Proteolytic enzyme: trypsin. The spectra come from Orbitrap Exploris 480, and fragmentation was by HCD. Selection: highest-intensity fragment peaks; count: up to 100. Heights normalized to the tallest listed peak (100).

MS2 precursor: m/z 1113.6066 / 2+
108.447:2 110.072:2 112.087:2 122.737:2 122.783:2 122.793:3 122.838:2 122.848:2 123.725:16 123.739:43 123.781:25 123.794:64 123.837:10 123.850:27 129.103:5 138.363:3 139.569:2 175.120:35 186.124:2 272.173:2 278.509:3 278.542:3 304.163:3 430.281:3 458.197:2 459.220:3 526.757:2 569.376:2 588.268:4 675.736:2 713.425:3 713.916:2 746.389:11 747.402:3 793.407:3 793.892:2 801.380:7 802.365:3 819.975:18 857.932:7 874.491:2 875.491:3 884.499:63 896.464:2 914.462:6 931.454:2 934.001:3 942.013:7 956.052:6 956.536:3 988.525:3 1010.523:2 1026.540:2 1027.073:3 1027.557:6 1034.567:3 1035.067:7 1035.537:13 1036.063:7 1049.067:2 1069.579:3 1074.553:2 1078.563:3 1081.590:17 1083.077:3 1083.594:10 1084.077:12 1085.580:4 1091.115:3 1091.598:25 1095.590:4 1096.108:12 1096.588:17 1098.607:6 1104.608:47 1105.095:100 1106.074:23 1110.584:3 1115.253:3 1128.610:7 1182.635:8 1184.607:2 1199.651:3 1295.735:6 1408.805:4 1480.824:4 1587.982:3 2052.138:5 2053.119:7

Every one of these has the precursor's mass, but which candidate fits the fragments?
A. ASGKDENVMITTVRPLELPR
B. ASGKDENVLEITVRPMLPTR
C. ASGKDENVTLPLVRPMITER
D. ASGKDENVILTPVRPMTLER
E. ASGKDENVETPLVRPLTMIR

D, ASGKDENVILTPVRPMTLER. b and y ion matches: 11 for A, 11 for B, 13 for C, 18 for D and 10 for E.

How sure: 99%
Annotated peaks:
1105.095,parent-NH3^2
884.499,y15^2
1104.608,parent-H2O^2
175.120,y1
819.975,y14^2
1081.590,y9-NH3
746.389,y6
1182.635,y10-NH3
1128.610,b11
942.013,y16^2
801.380,b8
1035.067,y18^2 13C
1098.607,y9
914.462,b9
1295.735,y11-NH3
1027.557,b10
588.268,b6
1480.824,b14
1408.805,y12-NH3
1110.584,b11-H2O
304.163,y2
1034.567,y18^2
1199.651,y10
459.220,b5
1069.579,y19-NH3^2
875.491,y15-H2O^2
713.425,y12^2
896.464,b9-H2O
1026.540,b19^2
1010.523,b10-NH3
186.124,int(GK)
112.087,R-NH3 immonium